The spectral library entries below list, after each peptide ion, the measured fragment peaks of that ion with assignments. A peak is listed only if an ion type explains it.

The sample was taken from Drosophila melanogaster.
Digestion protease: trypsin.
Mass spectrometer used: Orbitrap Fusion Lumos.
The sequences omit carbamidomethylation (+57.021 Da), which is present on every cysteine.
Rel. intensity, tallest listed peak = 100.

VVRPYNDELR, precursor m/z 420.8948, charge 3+
136.074 -> 5 <immonium Y>
171.148 -> 10 <a2>
175.118 -> 14 <y1>
199.141 -> 3 <b2>
256.177 -> 4 <internal VR>
288.202 -> 22 <y2>
355.245 -> 6 <b3>
417.242 -> 12 <y3>
523.264 -> 15 <y8-NH3++>
532.272 -> 15 <y4>
615.359 -> 8 <b5>
646.311 -> 10 <y5>
906.426 -> 19 <y7>
1062.533 -> 50 <y8>
1144.576 -> 48 <y9-NH3>
1161.600 -> 100 <y9>
Confidence: 99%

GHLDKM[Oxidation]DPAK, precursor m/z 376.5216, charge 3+
110.070 -> 23 <immonium H>
129.101 -> 41 <y1-H2O>
130.086 -> 22 <y1-NH3>
147.112 -> 40 <y1>
167.091 -> 34 <a2>
195.087 -> 100 <b2>
218.147 -> 20 <y2>
308.178 -> 23 <b3>
315.202 -> 88 <y3>
423.199 -> 31 <b4>
Confidence: 99%